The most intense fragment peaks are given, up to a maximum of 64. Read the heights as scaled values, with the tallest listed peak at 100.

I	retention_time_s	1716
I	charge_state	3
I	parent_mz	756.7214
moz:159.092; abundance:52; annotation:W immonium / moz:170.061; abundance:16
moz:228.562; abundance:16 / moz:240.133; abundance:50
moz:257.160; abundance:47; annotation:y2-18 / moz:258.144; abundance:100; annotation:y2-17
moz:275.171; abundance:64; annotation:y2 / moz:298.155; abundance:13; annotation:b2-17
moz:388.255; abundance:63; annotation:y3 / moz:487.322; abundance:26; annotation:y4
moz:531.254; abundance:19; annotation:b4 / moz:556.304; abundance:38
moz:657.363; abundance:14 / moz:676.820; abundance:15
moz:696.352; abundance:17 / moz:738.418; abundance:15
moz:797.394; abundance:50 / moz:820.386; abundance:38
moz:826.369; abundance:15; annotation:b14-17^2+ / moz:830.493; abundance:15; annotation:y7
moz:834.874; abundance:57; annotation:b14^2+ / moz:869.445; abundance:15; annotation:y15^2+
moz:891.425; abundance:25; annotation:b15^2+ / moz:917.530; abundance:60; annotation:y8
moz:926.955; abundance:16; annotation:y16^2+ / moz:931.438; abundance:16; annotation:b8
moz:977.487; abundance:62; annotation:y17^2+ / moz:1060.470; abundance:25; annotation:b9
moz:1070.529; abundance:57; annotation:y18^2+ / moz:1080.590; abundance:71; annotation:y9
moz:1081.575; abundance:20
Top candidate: KWTDNTGQEKYSTEIVLQK
Confidence: firm
Not ruled out: nothing close
Formula: C100H158N26O34
Monoisotopic mass: 2267.1434 Da
Intensity explained: 74%
Bond coverage: 13 of 18
Taxon: Caulobacter vibrioides
Measured neutral mass: 2267.142 Da
Residues the ladder does not order: N5-Q8, T13-E14, Q18-K19

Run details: The biological source of the sample is Caulobacter vibrioides. The study maps protein interaction partners of the cell-division regulator DipM and its autolysin targets in Caulobacter crescentus by crosslinking co-immunoprecipitation and mass spectrometry. These runs belong to the SdpA-FLAG bait experiment, in which the FLAG-tagged lytic transglycosylase SdpA is compared with an untagged SdpA control strain. Conditions of this sample: strain: NA1000 derivative; material: cells; extract: anti-FLAG co-immunoprecipitation after formaldehyde crosslinking. Digested with trypsin. Instrument used: Q Exactive Plus. Fragmentation used: HCD.